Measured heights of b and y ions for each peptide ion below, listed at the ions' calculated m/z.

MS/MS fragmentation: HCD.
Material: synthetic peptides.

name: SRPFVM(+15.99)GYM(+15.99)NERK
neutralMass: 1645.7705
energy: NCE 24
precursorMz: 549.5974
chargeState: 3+
mass_to_charge: [147.113,244.140,294.169,303.214,367.686,396.197,457.213,477.729,488.262,530.731,546.299,551.246,587.330,672.789,693.335,702.326,734.365,750.840,791.387,913.420]
rel: [33,33,17,50,67,17,17,33,50,33,33,33,83,33,83,100,17,33,50,67]
label: ["y1","b2","b5++","y2","b6++","b7++","y7++","b8++","b4","y8++","y4","b9++","b5","b11++","y5","y11++","b6","b12++","b7","y7"]

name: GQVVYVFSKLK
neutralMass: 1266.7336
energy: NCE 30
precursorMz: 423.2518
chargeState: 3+
mass_to_charge: [147.113,186.087,260.197,285.156,311.700,361.234,384.224,388.292,442.766,475.324,492.300,541.834,547.287,622.392,721.461,884.524,983.592]
rel: [10,78,14,12,10,4,1,10,17,38,10,4,2,100,61,76,6]
label: ["y1","b2","y2","b3","y5++","y6++","b4","y3","y7++","y4","y8++","y9++","b5","y5","y6","y7","y8"]

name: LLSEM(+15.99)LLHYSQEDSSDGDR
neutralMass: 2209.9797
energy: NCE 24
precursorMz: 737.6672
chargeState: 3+
mass_to_charge: [175.119,227.175,314.207,347.167,462.194,504.697,549.226,590.285,602.308,636.258,666.337,698.274,730.858,751.285,754.816,788.372,811.358,831.888,880.328,884.876,949.397,992.913,1049.455,1095.418,1116.576,1203.608,1258.482]
rel: [5,25,3,6,3,1,6,4,3,12,3,6,3,13,4,4,6,1,10,9,8,100,9,5,1,1,5]
label: ["y1","b2","b3","y3","y4","y9++","y5","b5","b10++","y6","b11++","y12++","b12++","y7","y13++","b13++","y14++","b14++","y8","y15++","y16++","y17++","y18++","y10","b9","b10","y11"]

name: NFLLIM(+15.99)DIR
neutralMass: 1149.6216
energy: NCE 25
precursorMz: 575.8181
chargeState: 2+
mass_to_charge: [175.119,262.119,288.203,332.178,375.203,388.720,403.230,445.262,488.287,518.797,550.265,601.371,663.349,776.433,863.433,889.518]
rel: [5,62,19,2,84,4,6,13,18,6,25,3,74,100,2,90]
label: ["y1","b2","y2","y5++","b3","y6++","y3","y7++","b4","y8++","y4","b5","y5","y6","b7","y7"]

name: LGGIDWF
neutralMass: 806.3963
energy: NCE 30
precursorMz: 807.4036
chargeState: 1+
mass_to_charge: [166.086,171.113,228.134,341.218,352.166,456.245,467.193,642.325]
rel: [11,8,26,22,33,100,19,74]
label: ["y1","b2","b3","b4","y2","b5","y3","b6"]

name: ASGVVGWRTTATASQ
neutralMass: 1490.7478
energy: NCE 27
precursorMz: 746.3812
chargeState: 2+
mass_to_charge: [147.076,159.076,216.098,234.108,305.146,315.166,406.193,414.235,471.256,477.230,508.270,543.788,578.278,589.302,594.312,629.831,657.336,673.347,679.326,813.437,835.427,914.484,1015.532,1021.506,1078.528,1086.569,1177.596,1187.617,1258.654,1276.664,1333.686,1345.686]
rel: [63,6,22,100,17,56,12,20,6,6,3,2,2,2,8,5,4,7,2,7,16,7,14,16,72,29,53,29,58,1,3,32]
label: ["y1","b2","b3","y2","y3","b4","y4","b5","b6","y5","b10++","b11++","y6","y11++","b12++","b13++","b7","b14++","y7","b8","y8","b9","b10","y9","y10","b11","y11","b12","b13","y12","y13","b14"]

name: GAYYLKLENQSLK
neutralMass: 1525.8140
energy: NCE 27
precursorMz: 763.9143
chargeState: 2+
mass_to_charge: [129.066,147.113,260.197,292.129,347.229,455.193,475.287,480.280,536.822,568.277,589.330,590.803,618.353,634.320,690.862,699.885,718.373,735.404,809.456,831.457,938.498,959.552,1052.541,1072.636,1180.600,1235.699,1267.632,1380.716,1398.763]
rel: [2,23,16,75,21,56,7,11,14,37,22,5,52,9,4,49,44,7,25,95,19,100,6,57,5,19,8,7,6]
label: ["b2","y1","y2","b3","y3","b4","y4","y8++","y9++","b5","y5","b10++","y10++","b11++","b12++","y11++","y6","y12++","b7","y7","b8","y8","b9","y9","b10","y10","b11","b12","y11"]

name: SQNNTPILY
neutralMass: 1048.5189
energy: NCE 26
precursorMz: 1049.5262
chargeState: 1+
mass_to_charge: [216.098,295.165,330.141,444.184,505.302,545.231,606.350,642.284,755.368,868.452]
rel: [5,9,13,7,100,58,9,3,16,31]
label: ["b2","y2","b3","b4","y4","b5","y5","b6","b7","b8"]

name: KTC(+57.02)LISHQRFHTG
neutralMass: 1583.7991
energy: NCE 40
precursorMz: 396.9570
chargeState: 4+
mass_to_charge: [177.087,195.594,230.150,314.146,323.827,390.181,441.720,461.214,485.236,486.242,503.265,541.778,598.320,617.315,745.374,882.433,969.465,1082.549]
rel: [65,7,21,23,3,78,55,5,75,26,43,11,5,35,100,14,24,3]
label: ["y2","b3++","b2","y3","y8+++","b3","y7++","y4","y8++","y12+++","b4","y9++","y10++","y5","y6","y7","y8","y9"]

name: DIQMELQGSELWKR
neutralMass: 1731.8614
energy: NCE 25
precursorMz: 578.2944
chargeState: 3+
mass_to_charge: [175.119,229.118,303.214,357.177,438.240,488.217,489.293,502.270,558.812,602.377,617.260,623.333,688.853,731.420,752.882,818.452,875.473,1003.532,1116.616]
rel: [3,27,2,17,13,2,2,20,20,2,2,30,92,1,100,2,8,3,2]
label: ["y1","b2","y2","b3","y7++","b4","y3","y8++","y9++","y4","b5","y10++","y11++","y5","y12++","y6","y7","y8","y9"]

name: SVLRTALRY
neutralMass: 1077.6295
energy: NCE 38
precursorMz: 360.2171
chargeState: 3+
mass_to_charge: [182.081,187.108,279.174,338.182,371.235,390.230,446.772,451.266,456.293,496.306,522.303,557.341,623.351]
rel: [14,13,2,7,8,10,100,12,1,15,19,8,51]
label: ["y1","b2","b5++","y2","b7++","y6++","y7++","y3","b4","y8++","y4","b5","y5"]

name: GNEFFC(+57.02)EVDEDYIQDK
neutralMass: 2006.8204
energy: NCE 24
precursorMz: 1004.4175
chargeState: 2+
mass_to_charge: [147.113,172.072,262.140,301.114,390.198,448.183,503.282,595.251,666.346,707.296,780.830,781.373,854.364,884.324,910.415,918.885,983.393,1025.442,1124.511,1253.553,1342.489,1413.584,1505.553,1560.652,1707.721]
rel: [7,16,17,39,35,33,18,22,18,8,15,18,9,11,17,14,15,71,45,55,5,100,6,80,17]
label: ["y1","b2","y2","b3","y3","b4","y4","b5","y5","y11++","y12++","y6","y13++","b7","y7","y14++","b8","y8","y9","y10","b11","y11","b12","y12","y13"]

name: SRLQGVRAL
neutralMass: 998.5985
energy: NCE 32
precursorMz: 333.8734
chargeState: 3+
mass_to_charge: [132.102,203.139,244.140,357.224,359.240,456.791,458.309,515.330,542.305,643.389]
rel: [13,7,100,24,71,7,25,92,9,4]
label: ["y1","y2","b2","b3","y3","y8++","y4","y5","b5","y6"]